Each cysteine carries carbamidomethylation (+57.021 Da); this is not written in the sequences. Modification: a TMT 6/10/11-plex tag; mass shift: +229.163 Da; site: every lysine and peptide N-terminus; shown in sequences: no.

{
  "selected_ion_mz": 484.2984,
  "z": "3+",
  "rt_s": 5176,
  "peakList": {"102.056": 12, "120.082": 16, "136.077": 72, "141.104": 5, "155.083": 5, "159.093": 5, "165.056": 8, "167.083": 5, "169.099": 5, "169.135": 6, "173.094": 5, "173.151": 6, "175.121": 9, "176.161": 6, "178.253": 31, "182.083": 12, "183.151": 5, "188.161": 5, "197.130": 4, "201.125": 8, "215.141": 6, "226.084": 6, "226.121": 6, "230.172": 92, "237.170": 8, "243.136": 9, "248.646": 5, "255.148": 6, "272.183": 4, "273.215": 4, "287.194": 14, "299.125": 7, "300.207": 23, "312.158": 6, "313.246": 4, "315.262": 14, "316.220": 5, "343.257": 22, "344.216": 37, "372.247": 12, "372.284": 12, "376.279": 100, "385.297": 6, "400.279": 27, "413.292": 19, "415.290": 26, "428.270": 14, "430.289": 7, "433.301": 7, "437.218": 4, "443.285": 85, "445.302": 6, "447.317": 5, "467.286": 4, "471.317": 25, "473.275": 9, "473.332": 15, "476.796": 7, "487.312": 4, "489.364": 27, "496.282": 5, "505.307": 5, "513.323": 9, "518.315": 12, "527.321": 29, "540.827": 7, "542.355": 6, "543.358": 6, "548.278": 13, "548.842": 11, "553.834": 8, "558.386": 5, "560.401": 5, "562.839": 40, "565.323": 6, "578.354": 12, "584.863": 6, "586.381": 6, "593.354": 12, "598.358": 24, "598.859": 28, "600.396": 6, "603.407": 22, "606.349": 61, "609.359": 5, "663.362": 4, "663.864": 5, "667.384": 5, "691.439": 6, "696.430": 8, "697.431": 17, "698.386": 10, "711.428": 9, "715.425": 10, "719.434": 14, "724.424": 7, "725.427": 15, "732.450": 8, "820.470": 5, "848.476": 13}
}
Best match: NVYLENLK, 0.99
Elemental formula: C61[13C]8H113N13[15N]2O18; Theoretical neutral mass: 1449.8597 Da; Precursor mass error: +9.4 ppm; Share of listed intensity explained: 43%; Backbone bonds with an ion: 7 of 7; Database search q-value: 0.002; From protein: D-lactate dehydrogenase (cytochrome) (Dhaf_3228, B8G1J4); Taxon: Desulfitobacterium hafniense; Measured neutral mass: 1449.873 Da
Matched peaks: 102.056 = E immonium | 136.077 = Y immonium | 230.172 = intact tag | 316.220 = a1 | 344.216 = b1 | 376.279 = y1 | 415.290 = a2 | 443.285 = b2 | 489.364 = y2 | 578.354 = a3 | 586.381 = y3-17 | 603.407 = y3 | 606.349 = b3 | 691.439 = a4 | 715.425 = y4-17 | 719.434 = b4 | 732.450 = y4 | 848.476 = b5

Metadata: The sample derives from Desulfitobacterium hafniense DCB-2. Recorded for this sample: strain: DCB-2; material: cells; extract: OFF-Gel peptide fraction; fraction: 07. Digested with trypsin. Acquisition: HCD on Orbitrap Fusion Lumos.